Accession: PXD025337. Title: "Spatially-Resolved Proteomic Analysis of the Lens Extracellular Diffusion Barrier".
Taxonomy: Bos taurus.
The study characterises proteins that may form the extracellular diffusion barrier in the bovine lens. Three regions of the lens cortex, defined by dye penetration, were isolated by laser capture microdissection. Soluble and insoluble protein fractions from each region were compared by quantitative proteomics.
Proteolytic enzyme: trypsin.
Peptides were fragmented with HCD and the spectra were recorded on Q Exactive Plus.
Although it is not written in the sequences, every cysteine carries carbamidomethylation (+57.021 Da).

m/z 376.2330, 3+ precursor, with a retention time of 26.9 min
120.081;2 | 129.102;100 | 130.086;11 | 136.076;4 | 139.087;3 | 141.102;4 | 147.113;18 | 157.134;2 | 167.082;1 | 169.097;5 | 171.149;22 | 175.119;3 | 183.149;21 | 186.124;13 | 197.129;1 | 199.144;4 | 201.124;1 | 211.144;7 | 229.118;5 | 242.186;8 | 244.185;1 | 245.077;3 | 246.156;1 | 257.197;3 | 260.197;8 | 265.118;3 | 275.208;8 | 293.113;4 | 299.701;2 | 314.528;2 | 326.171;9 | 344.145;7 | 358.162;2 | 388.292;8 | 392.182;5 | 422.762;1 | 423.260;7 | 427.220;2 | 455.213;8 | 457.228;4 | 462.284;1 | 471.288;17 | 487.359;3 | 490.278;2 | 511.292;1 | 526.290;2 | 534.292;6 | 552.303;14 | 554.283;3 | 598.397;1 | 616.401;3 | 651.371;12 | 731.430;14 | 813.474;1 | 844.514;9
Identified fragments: y1 = 147.113, y2 = 275.208, y3 = 388.292, y4 = 487.359, y4^2 = 244.185, y5 = 616.401, y6 = 731.430, y7 = 844.514, y7^2 = 422.762, y8^2 = 471.288, y8^3 = 314.528, b2 = 186.124, b5 = 511.292, y1-H2O = 129.102, y1-NH3 = 130.086, y2-H2O = 257.197, y5-H2O = 598.397, y5-H2O^2 = 299.701, y8-H2O^2 = 462.284, b2-NH3 = 169.097, internal PLD = 326.171, internal DEV = 344.145, internal LDE = 358.162, internal PLDE = 455.213, internal LDEV = 457.228, internal PLDEV = 554.283
Candidate sequences:
  GKPLDEVLKK [99%]
Mods: none | Formula: C51H91N13O15 | Monoisotopic mass: 1125.6758 Da | Matched intensity: 62% | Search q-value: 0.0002 | Precursor neutral mass: 1125.677 Da